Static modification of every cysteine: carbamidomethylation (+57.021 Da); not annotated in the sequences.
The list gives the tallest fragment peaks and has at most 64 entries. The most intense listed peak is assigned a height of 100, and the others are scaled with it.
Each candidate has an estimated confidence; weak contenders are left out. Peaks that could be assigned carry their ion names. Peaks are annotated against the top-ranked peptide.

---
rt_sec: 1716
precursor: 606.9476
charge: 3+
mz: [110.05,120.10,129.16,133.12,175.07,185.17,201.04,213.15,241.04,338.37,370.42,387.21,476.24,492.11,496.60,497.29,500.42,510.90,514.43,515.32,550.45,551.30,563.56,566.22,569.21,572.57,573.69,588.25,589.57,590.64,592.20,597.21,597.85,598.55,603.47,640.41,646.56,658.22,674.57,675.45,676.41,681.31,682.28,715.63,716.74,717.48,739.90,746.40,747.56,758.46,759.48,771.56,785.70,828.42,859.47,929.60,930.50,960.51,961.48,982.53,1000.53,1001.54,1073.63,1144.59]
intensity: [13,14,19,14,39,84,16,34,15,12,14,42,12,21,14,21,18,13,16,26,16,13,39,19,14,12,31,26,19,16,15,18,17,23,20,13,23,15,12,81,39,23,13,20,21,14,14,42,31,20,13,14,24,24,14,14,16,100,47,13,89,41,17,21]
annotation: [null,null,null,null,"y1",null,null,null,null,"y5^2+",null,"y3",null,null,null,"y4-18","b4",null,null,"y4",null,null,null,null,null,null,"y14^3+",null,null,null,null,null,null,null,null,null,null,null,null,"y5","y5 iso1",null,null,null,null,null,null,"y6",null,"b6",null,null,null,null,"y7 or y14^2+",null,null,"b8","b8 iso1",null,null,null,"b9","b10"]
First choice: TRLEEESDLACQPDR
Assignment confidence: very strong
Competing matches: none
PTMs: only the fixed ones
Backbone bonds with an ion: 9 of 14
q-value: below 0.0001
Neutral mass: 1817.821 Da
Order not fixed by the main ion series: R2-E4, S7-D8, P13-D14

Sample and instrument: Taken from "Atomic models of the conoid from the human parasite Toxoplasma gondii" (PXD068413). The sample comes from Toxoplasma gondii. Protein digestion was performed with trypsin. Data acquired on Orbitrap Eclipse. The fragment scans are low resolution (about ±0.5 m/z).